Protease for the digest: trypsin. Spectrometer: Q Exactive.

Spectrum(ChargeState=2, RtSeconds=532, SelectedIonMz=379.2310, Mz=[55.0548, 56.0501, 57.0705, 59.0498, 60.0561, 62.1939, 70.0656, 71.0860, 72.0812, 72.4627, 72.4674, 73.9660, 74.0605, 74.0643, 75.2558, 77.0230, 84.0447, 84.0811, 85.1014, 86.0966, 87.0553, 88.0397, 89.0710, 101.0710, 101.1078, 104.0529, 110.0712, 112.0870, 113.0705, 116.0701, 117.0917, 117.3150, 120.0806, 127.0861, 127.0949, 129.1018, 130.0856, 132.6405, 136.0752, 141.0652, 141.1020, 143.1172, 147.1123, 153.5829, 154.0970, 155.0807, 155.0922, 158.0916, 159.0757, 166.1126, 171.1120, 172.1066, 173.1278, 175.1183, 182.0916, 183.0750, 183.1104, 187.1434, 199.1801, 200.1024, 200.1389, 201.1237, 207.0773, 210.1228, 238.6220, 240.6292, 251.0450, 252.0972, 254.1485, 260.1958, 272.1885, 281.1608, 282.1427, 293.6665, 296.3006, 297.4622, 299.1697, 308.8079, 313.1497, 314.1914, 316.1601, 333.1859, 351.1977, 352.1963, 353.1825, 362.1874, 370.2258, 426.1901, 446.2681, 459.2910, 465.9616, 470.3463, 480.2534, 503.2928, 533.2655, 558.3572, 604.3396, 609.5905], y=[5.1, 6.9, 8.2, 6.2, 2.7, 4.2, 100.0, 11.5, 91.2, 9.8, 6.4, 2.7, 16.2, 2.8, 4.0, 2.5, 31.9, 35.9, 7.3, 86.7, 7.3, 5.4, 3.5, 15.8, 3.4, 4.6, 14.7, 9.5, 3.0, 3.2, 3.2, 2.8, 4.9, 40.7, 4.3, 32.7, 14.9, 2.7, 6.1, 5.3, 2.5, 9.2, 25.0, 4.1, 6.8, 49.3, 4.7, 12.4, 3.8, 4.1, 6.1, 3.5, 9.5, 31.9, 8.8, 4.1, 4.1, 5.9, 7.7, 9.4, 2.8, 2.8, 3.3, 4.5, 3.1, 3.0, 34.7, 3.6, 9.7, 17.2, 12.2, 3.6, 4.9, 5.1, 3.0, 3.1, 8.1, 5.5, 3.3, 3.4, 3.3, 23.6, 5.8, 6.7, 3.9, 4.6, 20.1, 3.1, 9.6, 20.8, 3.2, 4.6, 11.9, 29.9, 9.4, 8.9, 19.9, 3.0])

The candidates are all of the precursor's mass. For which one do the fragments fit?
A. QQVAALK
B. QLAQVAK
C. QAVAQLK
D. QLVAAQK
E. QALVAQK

QAVAQLK, choice C.

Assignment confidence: 90%
Explained peaks:
147.1123	y1
260.1958	y2
459.2910	y4
558.3572	y5
200.1024	b2
299.1697	b3
129.1018	y1-18
130.0856	y1-17
182.0916	b2-18
183.0750	b2-17
281.1608	b3-18
282.1427	b3-17
352.1963	b4-18
353.1825	b4-17
480.2534	b5-18
101.0710	a1
172.1066	a2
370.2258	precursor-18(2+)
72.0812	imm(V)
84.0447	imm(Q-17)
84.0811	imm(K-17)
86.0966	imm(L/I)
101.1078	imm(K)
Another precursor seems to contribute: GPTGIGTR, charge 2, m/z 379.71; its peaks: b2 155.0807, y1 175.1183, b4 313.1497, y3 333.1859, y4 446.2681, y5 503.2928, y6 604.3396